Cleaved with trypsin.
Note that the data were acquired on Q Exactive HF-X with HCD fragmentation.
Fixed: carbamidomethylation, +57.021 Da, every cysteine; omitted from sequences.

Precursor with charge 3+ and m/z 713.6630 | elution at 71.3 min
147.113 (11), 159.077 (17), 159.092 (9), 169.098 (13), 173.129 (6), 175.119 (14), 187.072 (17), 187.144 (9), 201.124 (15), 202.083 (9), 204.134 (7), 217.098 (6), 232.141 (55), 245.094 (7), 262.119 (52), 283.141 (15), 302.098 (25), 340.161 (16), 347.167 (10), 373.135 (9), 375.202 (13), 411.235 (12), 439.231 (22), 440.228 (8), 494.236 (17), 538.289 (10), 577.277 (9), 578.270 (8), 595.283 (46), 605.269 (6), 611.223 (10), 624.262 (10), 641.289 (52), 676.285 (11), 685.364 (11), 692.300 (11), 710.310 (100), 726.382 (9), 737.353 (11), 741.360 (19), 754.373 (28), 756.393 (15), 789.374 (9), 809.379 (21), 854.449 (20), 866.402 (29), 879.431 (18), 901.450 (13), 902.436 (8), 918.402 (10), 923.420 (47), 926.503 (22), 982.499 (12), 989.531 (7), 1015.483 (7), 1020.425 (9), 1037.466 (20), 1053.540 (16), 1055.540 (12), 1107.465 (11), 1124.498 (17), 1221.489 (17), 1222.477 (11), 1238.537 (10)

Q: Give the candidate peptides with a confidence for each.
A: PANGVSDIFNSNGGVDTFDGR
Conf.: 99%
Alternatives: n/a

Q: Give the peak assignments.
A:
- 169.098: b2
- 175.119: y1
- 202.083: internal-NS
- 232.141: y2
- 262.119: internal-FN
- 283.141: b3
- 340.161: b4
- 347.167: y3
- 375.202: internal-IFN
- 411.235: a5
- 439.231: b5
- 494.236: y4
- 577.277: y5-H2O
- 595.283: y5
- 624.262: b7-NH3
- 641.289: b7
- 692.300: y6-H2O
- 710.310: y6
- 726.382: a8
- 737.353: b8-NH3
- 754.373: b8
- 809.379: y7
- 866.402: y8
- 901.450: b9
- 923.420: y9
- 1015.483: b10
- 1037.466: y10
- 1107.465: y11-NH3
- 1124.498: y11
- 1238.537: y12

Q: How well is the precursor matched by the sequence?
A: Computed m/z 713.6628, giving +0.3 ppm error.

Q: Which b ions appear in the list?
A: b2, b3, b4, b5, b7, b8, b9 and b10.